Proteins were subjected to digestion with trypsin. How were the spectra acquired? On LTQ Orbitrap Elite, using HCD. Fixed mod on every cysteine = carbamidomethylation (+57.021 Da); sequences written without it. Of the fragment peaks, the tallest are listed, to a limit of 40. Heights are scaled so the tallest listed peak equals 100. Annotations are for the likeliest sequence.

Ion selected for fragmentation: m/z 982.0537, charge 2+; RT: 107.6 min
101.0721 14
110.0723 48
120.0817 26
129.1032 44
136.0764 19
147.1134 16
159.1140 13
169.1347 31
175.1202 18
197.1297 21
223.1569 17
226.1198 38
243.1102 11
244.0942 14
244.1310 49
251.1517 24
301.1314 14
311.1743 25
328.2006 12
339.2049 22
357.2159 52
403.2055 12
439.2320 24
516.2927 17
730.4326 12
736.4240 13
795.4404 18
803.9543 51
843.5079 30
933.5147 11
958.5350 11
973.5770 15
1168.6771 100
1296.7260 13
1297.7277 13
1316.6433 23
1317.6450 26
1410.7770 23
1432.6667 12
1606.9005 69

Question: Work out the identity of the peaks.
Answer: 175.1202 y1, 403.2055 y3, 516.2927 y4, 730.4326 y6, 843.5079 y7, 958.5350 y8, 1168.6771 y10, 1296.7260 y11, 1410.7770 y12, 1606.9005 y14, 803.9543 y14++, 244.1310 b2, 357.2159 b3, 795.4404 b7, 226.1198 b2-H2O, 339.2049 b3-H2O, 169.1347 int PV-CO, 197.1297 int PV, 243.1102 int NQ, 311.1743 int PVN, 439.2320 int PVNQ, 101.0721 Imm-Q, 1297.7277 y11 13C

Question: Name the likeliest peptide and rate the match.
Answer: DKIPVNQPIDLTLLNNR (prob. 99%)

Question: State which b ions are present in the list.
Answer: b2, b3 and b7.